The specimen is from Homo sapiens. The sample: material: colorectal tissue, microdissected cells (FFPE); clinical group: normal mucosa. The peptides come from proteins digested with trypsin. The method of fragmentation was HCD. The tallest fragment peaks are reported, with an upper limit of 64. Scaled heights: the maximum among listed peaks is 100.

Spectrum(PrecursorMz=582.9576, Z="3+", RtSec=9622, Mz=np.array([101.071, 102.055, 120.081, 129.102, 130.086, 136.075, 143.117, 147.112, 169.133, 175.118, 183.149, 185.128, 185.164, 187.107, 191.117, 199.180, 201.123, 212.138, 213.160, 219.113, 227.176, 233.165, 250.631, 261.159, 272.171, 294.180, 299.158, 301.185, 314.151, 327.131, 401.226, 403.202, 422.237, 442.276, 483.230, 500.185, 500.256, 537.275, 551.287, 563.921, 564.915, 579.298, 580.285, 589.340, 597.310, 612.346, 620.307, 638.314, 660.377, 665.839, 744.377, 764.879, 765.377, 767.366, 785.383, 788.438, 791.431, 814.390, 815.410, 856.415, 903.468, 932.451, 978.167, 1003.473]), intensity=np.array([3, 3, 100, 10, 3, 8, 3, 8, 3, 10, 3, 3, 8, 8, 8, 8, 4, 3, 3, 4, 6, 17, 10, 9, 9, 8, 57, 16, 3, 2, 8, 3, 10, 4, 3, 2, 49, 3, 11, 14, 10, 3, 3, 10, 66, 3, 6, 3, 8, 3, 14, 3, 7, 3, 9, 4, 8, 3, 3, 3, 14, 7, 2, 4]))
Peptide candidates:
#1 FAPPVQESFFPPGGNR 0.90
Modifications: none; Chemical formula: C82H115N21O22; Theoretical neutral mass: 1745.8526 Da; Mass error: -0.9 ppm; Share of listed intensity explained: 56%; Cleavages seen: 7 of 15; From protein: Phospholipid-transporting ATPase IC (ATP8B1, O43520); Residues: 782-797; Taxon: Homo sapiens; Observed mass: 1745.851 Da; Order taken from the database: F1-A2, P3-S8, G13-N15
Peak labels: 175.118 is y1 | 403.202 is y4 | 500.256 is y5 | 250.631 is y5^2+ | 597.310 is y6 | 299.158 is y6^2+ | 744.377 is y7 | 764.879 is y14^2+ | 219.113 is b2 | 856.415 is b8 | 1003.473 is b9 | 483.230 is y5-17 | 580.285 is y6-17 | 191.117 is a2 | 294.180 is int(PPV) | 422.237 is int(PPVQ) | 638.314 is int(PPVQES) | 101.071 is immonium Q | 102.055 is immonium E | 120.081 is immonium F